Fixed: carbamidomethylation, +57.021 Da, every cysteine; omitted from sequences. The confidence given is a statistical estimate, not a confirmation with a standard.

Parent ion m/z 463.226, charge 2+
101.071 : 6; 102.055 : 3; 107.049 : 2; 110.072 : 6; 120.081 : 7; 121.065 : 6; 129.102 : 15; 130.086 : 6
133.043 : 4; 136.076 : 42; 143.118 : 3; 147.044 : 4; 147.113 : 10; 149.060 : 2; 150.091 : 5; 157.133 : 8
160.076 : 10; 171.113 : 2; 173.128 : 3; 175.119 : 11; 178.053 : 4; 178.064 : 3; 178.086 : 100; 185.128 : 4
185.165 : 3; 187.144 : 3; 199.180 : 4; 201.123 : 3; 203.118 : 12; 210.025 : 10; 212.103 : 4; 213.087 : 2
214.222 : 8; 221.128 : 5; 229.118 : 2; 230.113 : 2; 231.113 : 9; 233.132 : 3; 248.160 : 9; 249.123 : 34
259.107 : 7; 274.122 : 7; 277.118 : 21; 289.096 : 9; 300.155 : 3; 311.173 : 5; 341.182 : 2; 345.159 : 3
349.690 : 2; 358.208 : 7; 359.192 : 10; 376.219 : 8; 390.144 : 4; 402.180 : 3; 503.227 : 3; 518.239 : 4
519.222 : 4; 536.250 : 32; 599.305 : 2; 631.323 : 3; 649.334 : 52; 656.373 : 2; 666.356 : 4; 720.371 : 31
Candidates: {"(+42.01)-YALCQTK": "85%", "something unlisted": "15%"}
PTMs: acetylation on the N-terminus
Theoretical neutral mass: 924.4375 Da
Intensity explained: 74%
Backbone bonds with an ion: 6 of 6
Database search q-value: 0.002
Order taken from the database: none
Labelled peaks: 101.071 = Q immonium, 129.102 = y(1)-H2O, 130.086 = y(1)-NH3, 133.043 = C(cam) immonium, 136.076 = Y immonium, 147.113 = y(1), 157.133 = int(AL-CO), 178.086 = a(1), 185.128 = int(AL), 212.103 = int(QT-H2O), 230.113 = int(QT), 248.160 = y(2), 249.123 = a(2), 259.107 = b(2)-H2O, 274.122 = int(LC), 277.118 = b(2), 289.096 = int(CQ), 345.159 = int(ALC), 358.208 = y(3)-H2O, 359.192 = y(3)-NH3, 376.219 = y(3), 390.144 = int(CQT), 402.180 = int(LCQ), 503.227 = int(LCQT), 518.239 = y(4)-H2O, 519.222 = y(4)-NH3, 536.250 = y(4), 631.323 = y(5)-H2O, 649.334 = y(5), 720.371 = y(6)

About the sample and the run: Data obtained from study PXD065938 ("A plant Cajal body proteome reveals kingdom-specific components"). The sample is from Nicotiana benthamiana. Sample conditions: material: leaf; extract: streptavidin-enriched biotinylated proteins; treatment: biotin labelling; method: Q Exactive HF, top7; pooled peak list. Proteins were proteolysed with trypsin. Note that fragments of known charge are reported as if singly charged.